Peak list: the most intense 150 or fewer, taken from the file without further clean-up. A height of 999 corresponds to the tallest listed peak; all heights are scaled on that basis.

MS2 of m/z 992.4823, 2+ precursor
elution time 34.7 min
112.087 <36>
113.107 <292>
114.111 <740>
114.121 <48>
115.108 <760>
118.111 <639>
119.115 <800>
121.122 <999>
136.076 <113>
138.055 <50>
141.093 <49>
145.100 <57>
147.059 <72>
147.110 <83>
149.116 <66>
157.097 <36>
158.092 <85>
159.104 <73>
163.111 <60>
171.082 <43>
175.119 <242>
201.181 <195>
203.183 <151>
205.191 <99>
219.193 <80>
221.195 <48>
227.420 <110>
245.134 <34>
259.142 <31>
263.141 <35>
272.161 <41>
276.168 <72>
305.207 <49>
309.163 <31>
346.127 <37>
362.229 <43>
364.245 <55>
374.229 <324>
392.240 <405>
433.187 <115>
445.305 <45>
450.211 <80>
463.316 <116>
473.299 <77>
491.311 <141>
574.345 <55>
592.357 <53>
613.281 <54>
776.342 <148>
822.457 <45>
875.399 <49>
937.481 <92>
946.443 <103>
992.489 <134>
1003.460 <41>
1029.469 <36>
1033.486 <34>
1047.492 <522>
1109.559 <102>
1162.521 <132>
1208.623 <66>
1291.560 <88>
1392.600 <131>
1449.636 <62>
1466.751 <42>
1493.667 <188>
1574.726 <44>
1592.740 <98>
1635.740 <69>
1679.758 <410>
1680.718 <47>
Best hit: [iTRAQ8plex]-SVTTEDMALYYC[Carbamidomethyl]AR
Chance of being right: 0.90
Intensity explained: 68% | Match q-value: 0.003 | Neutral mass: 1982.950 Da | Cleavage: one end was not made by the enzyme | Order not fixed by the main ion series: M7-A13
Marked peaks: 175.119 -> y1+ | 1047.492 -> y8+ | 1162.521 -> y9+ | 1291.560 -> y10+ | 1392.600 -> y11+ | 1493.667 -> y12+ | 1592.740 -> y13+ | 392.240 -> b1+ | 491.311 -> b2+ | 592.357 -> b3+ | 822.457 -> b5+ | 937.481 -> b6+ | 158.092 -> y1-NH3+ | 450.211 -> y7-NH3++ | 1574.726 -> y13-H2O+ | 473.299 -> b2-H2O+ | 574.345 -> b3-H2O+ | 364.245 -> a1+ | 463.316 -> a2+ | 992.489 -> prec++ | 346.127 -> internal TED | 112.087 -> R-NH3 immonium | 136.076 -> Y immonium | 113.107 -> reporter ion | 114.111 -> reporter ion | 114.121 -> reporter ion | 115.108 -> reporter ion | 118.111 -> reporter ion | 119.115 -> reporter ion | 121.122 -> reporter ion

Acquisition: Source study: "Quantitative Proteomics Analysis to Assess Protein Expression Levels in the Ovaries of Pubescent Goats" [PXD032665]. The biological source of the sample is Capra hircus. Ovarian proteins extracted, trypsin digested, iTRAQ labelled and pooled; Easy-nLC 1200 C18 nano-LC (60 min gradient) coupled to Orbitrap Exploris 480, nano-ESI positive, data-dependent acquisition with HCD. Recorded for this sample: strain: Anhui white goat; material: ovary; itraq mix: prepubertal and pubertal ovaries. Digestion: trypsin.